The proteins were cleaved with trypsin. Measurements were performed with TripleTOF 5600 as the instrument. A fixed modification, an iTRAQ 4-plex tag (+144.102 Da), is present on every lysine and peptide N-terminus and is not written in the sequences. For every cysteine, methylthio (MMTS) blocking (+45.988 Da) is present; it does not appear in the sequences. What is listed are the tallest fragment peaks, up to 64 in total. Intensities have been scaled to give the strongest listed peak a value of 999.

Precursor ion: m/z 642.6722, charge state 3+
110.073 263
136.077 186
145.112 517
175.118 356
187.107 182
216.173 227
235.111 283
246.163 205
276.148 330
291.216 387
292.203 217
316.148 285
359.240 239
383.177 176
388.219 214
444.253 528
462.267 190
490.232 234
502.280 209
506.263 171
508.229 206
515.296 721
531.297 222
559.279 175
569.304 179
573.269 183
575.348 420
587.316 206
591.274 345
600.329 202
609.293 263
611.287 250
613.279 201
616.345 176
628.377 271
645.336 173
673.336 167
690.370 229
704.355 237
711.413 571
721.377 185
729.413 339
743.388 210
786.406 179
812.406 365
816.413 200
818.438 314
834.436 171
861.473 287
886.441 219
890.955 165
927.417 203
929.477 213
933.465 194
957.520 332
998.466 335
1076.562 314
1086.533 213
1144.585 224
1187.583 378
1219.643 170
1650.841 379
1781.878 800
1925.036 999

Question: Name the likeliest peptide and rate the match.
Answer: MMTTITEAGRDISVTR [very strong]

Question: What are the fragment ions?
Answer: y1+ 175.12, b1+ 276.15, internal DIS 316.15, y4-H2O+ 444.25, y4+ 462.27, b3-H2O+ 490.23, b3+ 508.23, y5+ 575.35, b4-H2O+ 591.27, b4+ 609.29, y6+ 690.37, b5-H2O+ 704.36, y9-NH3+ 957.52, y10-NH3+ 1086.53, y11-NH3+ 1187.58, b14+ 1650.84

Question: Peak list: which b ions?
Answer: b1, b3, b4 and b14.